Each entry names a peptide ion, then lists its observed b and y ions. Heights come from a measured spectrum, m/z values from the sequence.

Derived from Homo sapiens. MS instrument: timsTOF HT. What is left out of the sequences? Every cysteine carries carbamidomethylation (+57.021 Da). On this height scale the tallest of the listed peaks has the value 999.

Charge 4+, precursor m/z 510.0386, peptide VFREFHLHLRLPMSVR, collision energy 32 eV
274.19 500 y2+
486.29 999 y8++
492.26 629 y4+
554.82 444 y9++
611.37 879 y10++
679.36 583 b5+
702.40 407 y6+

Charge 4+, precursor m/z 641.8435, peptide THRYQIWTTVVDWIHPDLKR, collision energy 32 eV
303.21 443 y2+
314.69 369 y5++
343.67 394 b5++
400.21 409 b6++
416.30 217 y3+
439.76 502 y7++
493.25 320 b7++
531.32 290 y4+
532.80 202 y8++
543.78 320 b8++
590.32 350 y9++
594.30 344 b9++
628.38 846 y5+
639.85 423 y10++
643.84 192 b10++
686.34 384 b5+
689.39 999 y11++
739.91 389 y12++
750.88 251 b12++
765.44 964 y6+
790.43 468 y13++
799.42 709 b6+
878.52 448 y7+
883.47 389 y14++
900.47 246 b14++
968.99 369 b15++
985.50 246 b7+
1064.60 428 y8+
1179.63 285 y9+
1278.70 359 y10+
1286.66 217 b10+
1500.76 217 b12+

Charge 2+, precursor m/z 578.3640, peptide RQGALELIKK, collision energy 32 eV
413.23 482 b4+
501.38 482 y4+
526.31 672 b5+
655.35 698 b6+
768.44 396 b7+
881.52 999 b8+
1009.62 327 b9+

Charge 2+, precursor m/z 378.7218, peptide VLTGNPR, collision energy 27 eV
272.17 229 y2+
386.21 79 y3+
443.24 432 y4+
544.28 999 y5+
657.37 500 y6+

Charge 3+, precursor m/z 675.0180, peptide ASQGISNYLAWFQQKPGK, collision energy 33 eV
301.19 693 y3+
344.16 693 b4+
416.74 495 y7++
429.28 639 y4+
509.78 783 y8++
545.30 999 y9++
557.34 828 y5+
601.84 711 y10++
658.32 378 b7+
683.37 738 y11++
685.40 378 y6+
783.91 990 y13++
832.47 666 y7+
840.45 882 y14++
868.96 648 y15++
932.99 450 y16++
1018.55 657 y8+
1089.58 522 y9+
1202.67 279 y10+

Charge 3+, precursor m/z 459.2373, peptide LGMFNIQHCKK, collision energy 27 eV
302.15 364 b3+
407.22 201 y6++
435.24 271 y3+
464.25 386 y7++
537.78 337 y8++
563.26 548 b5+
572.30 261 y4+
603.30 999 y9++
631.81 407 y10++
700.36 494 y5+
813.44 467 y6+
927.48 206 y7+
1074.55 304 y8+

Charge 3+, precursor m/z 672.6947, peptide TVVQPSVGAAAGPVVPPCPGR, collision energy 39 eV
293.64 160 y5++
300.19 251 b3+
329.19 210 y3+
342.17 272 y6++
428.25 189 b4+
586.28 204 y5+
612.34 284 b6+
683.33 999 y6+
711.40 180 b7+
768.43 136 b8+
782.40 390 y7+
839.46 80 b9+
881.47 139 y8+
910.50 109 b10+
978.52 154 y9+
981.54 86 b11+
1035.54 92 y10+
1038.56 163 b12+
1106.58 80 y11+
1177.61 83 y12+
1305.67 112 y14+

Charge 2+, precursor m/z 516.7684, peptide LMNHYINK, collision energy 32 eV
496.23 955 b4+
537.30 764 y4+
659.30 426 b5+
674.36 999 y5+
772.38 676 b6+
788.40 911 y6+
919.45 793 y7+

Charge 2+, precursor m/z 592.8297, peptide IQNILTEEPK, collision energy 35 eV
242.15 195 b2+
244.17 196 y2+
356.19 307 b3+
373.21 150 y3+
469.28 145 b4+
502.25 181 y4+
582.36 86 b5+
603.30 723 y5+
716.38 703 y6+
812.45 92 b7+
829.47 368 y7+
941.49 59 b8+
943.51 999 y8+
1038.55 46 b9+
1071.57 153 y9+

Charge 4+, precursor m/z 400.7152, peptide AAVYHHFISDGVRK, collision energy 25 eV
287.67 219 y5++
303.21 59 y2+
402.28 88 y3+
459.30 489 y4+
529.79 193 y9++
542.27 40 b5+
574.33 364 y5+
598.32 157 y10++
661.36 999 y6+
679.33 51 b6+
679.85 133 y11++
727.37 62 b13++
729.39 70 y12++
774.45 408 y7+
921.52 130 y8+
1058.57 90 y9+
1195.63 70 y10+

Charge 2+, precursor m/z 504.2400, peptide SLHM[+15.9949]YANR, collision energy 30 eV
289.16 44 y2+
338.18 365 b3+
360.20 223 y3+
485.22 189 b4+
523.26 999 y4+
648.28 38 b5+
670.30 743 y5+
719.32 62 b6+
807.36 360 y6+
833.36 22 b7+

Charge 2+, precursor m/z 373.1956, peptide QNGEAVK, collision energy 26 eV
246.18 440 y2+
300.13 278 b3+
317.22 548 y3+
429.17 110 b4+
446.26 385 y4+
500.21 181 b5+
503.28 999 y5+
599.28 186 b6+
617.33 962 y6+

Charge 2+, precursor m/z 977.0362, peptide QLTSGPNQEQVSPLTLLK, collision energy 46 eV
242.15 381 b2+
260.20 303 y2+
343.20 129 b3+
373.28 270 y3+
430.23 249 b4+
474.33 220 y4+
487.25 274 b5+
587.41 348 y5+
684.47 406 y6+
698.35 294 b7+
771.50 999 y7+
826.41 174 b8+
870.57 216 y8+
955.45 240 b9+
998.62 129 y9+
1083.51 182 b10+
1127.67 676 y10+
1182.57 178 b11+
1255.73 299 y11+
1269.61 174 b12+
1466.82 270 y13+
1479.74 153 b14+
1523.84 187 y14+
1580.79 207 b15+
1610.87 195 y15+